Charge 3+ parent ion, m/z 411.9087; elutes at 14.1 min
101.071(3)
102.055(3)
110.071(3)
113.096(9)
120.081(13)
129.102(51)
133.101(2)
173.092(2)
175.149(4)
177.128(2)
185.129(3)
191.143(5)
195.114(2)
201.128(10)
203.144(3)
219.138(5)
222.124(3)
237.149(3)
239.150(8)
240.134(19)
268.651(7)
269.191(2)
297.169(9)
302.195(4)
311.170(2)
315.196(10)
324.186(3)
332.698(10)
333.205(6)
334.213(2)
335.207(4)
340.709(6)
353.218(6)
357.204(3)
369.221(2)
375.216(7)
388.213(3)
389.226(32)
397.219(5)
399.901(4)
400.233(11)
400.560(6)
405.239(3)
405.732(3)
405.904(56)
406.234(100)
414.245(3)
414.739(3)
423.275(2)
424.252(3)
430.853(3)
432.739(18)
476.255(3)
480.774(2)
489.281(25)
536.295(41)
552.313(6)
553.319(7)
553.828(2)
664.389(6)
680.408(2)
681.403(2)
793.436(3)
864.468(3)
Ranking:
1) QKIAEKFSQR-(-0.98)	very high, 99%
Formula: C54H92N18O15; Calculated mass: 1232.6990 Da; Bond coverage: 8 of 9; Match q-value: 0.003; Organism: Homo sapiens; Precursor neutral mass: 1232.704 Da
Peaks accounted for: {"406.234": "precursor-NH3(3+)", "405.904": "precursor-H2O(3+)", "536.295": "y4", "389.226": "y3", "489.281": "y8(2+)", "240.134": "b2-NH3", "432.739": "y7(2+)", "120.081": "b2-H2O(2+)", "332.698": "y5(2+)", "239.150": "b2-H2O", "268.651": "y4(2+)", "340.709": "b6-H2O(2+)", "353.218": "b3-NH3", "552.313": "b5-H2O", "664.389": "y5", "397.219": "y6(2+)", "302.195": "y2", "414.739": "b7-NH3(2+)", "414.245": "b7-H2O(2+)", "476.255": "internal AEKF", "424.252": "b4-NH3", "102.055": "imm. E", "101.071": "a1", "864.468": "y7", "793.436": "y6", "185.129": "internal IA", "388.213": "y6-H2O(2+)", "324.186": "y5-NH3(2+)", "369.221": "y9(3+)", "195.114": "y3(2+)", "480.774": "y8-NH3(2+)", "680.408": "b6-H2O", "423.275": "b4-H2O"}

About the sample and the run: The sample derives from Homo sapiens. Sample details: genotype: wild type. The peptides were measured without protease digestion. Data were collected on Orbitrap Exploris 480.